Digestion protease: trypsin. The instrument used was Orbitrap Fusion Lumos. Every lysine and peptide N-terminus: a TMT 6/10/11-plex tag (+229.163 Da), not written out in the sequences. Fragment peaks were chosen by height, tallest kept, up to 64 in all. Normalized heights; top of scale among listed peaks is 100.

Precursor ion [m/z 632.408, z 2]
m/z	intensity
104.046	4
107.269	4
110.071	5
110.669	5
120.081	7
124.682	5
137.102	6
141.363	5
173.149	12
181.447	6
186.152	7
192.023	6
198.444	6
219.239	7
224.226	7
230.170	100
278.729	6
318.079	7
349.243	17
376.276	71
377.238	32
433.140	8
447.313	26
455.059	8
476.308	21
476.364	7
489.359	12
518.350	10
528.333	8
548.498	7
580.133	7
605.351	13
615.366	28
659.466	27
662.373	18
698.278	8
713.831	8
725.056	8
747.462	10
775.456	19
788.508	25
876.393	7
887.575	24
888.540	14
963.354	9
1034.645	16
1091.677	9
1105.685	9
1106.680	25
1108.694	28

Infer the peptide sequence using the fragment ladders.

Precursor: m/z 632.408; charge: 2+; neutral mass: 1262.801 Da.

y series (read from the C-terminus; start 19.018, water plus a proton):
y1 376.276: +357.258 = K(+229.16)
y2 489.359: +113.083 = L/I
y4 659.466: +170.107 = a gap that fits A + V, or G + L/I (order open)
y5 788.508: +129.042 = E
y6 887.575: +99.067 = V
Whole peptide (MH+) minus the last y ion: 376.23 = F with the terminal +229.16

b series, read from the N-terminus, beginning at a proton (1.007):
b1 377.238: +376.231 = F with the terminal +229.16
b2 476.308: +99.070 = V
b3 605.351: +129.043 = E
b4 662.373: +57.022 = G
b5 775.456: +113.083 = L/I
b6 888.540: +113.084 = L/I
Between the last b ion and the whole peptide (MH+ - H2O): 357.26 = K(+229.16)

The sequence assigned to this spectrum is FVEGLLK, and its computed mass is 1262.800 Da. The masses do not tell L from I, so that choice is not read from the ladders.

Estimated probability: 99%
Peak assignments: 120.081 imm F; 230.170 cleaved tag; 349.243 a1; 376.276 y1; 377.238 b1; 476.308 b2; 489.359 y2; 605.351 b3; 659.466 y4; 662.373 b4; 747.462 a5; 775.456 b5; 788.508 y5; 887.575 y6; 888.540 b6